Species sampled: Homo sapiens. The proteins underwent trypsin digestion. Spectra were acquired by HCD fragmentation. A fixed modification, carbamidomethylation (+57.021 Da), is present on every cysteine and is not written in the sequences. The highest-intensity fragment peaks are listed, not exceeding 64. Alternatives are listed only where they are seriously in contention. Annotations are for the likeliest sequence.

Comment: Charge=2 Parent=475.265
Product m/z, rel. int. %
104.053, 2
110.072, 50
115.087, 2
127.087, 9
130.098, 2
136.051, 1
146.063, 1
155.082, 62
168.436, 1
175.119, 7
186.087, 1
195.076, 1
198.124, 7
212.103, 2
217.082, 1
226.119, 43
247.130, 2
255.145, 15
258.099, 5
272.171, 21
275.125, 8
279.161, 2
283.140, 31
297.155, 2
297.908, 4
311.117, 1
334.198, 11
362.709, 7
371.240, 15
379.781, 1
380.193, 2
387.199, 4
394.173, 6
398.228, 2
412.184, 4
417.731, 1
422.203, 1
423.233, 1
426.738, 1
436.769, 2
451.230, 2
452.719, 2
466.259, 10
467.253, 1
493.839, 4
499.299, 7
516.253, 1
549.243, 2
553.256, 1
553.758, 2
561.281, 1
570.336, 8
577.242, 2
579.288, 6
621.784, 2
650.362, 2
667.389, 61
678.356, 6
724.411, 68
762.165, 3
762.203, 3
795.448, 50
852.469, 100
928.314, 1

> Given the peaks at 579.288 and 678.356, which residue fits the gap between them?
The gap equals 99.068 and corresponds to valine (V), which has a residue mass of 99.068.

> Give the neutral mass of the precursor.
The m/z less the proton mass (1.00728), all multiplied by 2, is 948.515 Da.

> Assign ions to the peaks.
y1+ +R (175.119), y2+ +P (272.171), y3+ +V (371.240), y4+ +Q (499.299), y5+ +A (570.336), y6+ +P (667.389), y6++ (334.198), y7+ +G (724.411), y7++ (362.709), y8+ +A (795.448), y8++ (398.228), y9+ +G (852.469), y9++ (426.738), b2+ +PG (155.082), b3+ +A (226.119), b4+ +G (283.140), b5+ +P (380.193), b6+ +A (451.230), b7+ +Q (579.288), b8+ +V (678.356), y2-NH3+ (255.145), y6-NH3+ (650.362), b7-H2O+ (561.281), a2+ (127.087), a3+ (198.124), a6+ (423.233), precursor-H2O++ (466.259), GAG internal (186.087), PAQ internal (297.155)

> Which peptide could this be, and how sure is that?
PGAGPAQVPR (0.99)